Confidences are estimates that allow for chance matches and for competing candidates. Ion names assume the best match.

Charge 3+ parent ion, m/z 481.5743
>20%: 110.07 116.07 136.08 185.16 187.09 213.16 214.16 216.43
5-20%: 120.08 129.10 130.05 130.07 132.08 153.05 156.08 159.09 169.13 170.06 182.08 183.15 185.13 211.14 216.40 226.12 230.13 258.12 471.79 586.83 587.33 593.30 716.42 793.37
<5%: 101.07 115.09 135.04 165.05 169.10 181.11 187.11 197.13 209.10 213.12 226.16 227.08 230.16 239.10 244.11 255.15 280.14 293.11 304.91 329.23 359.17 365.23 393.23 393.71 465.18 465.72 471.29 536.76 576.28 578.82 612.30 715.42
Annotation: imm. Q at 101.07, imm. H at 110.07, imm. Y at 136.08, imm. W at 159.09, y1 at 182.08, a2 at 230.13, b2 at 258.12, internal AAH at 280.14, y2-H2O at 293.11, internal IAAH at 393.23, y7(2+) at 465.72, y9(2+) at 536.76, y10(2+) at 593.30, internal PQKEE at 612.30, y6 at 793.37
Potential peptides:
  AWIAAHPQKEEY (90%)
Molecular formula: C67H95N17O19 | Mass error: +1.4 ppm | Explained intensity: 25% | Cleavages seen: 5 of 11 | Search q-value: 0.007 | Source protein: Pupal cuticle protein Edg-78E (HERILL_LOCUS13156, A0A7R8V1D0) | Location: 113-124 | Protein's organism: Hermetia illucens | Order not shown by the fragments: A1-W2, P7-E11

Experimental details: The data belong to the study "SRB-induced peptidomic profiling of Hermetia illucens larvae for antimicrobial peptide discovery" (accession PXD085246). In terms of species, the sample is from Hermetia illucens. The sample: material: whole larvae; time: fifth-instar larvae, 24 h after challenge; treatment: untreated control; extract: 8 M urea lysate, ultrafiltration filtrate (peptides). Protease treatment was omitted before the peptides were measured. Instrument used: Q Exactive HF-X. Fragmentation used: HCD.